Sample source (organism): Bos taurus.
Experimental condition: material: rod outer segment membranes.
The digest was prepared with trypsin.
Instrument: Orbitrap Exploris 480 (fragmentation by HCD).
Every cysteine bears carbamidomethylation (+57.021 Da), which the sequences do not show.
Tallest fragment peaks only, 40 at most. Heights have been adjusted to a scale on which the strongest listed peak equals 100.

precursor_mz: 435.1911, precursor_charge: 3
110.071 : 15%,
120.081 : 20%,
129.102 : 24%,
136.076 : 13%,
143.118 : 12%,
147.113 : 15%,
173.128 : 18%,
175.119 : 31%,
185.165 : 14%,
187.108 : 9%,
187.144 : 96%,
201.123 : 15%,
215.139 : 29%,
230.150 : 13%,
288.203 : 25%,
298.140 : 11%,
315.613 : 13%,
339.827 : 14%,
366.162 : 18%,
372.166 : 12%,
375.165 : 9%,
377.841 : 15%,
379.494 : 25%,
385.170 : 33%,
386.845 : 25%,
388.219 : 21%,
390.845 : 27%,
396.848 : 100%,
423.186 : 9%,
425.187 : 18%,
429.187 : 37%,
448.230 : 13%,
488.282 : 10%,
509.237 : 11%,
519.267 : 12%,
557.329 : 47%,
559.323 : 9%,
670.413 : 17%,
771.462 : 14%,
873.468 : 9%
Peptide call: no peptide assigned
Observed mass: 1302.551 Da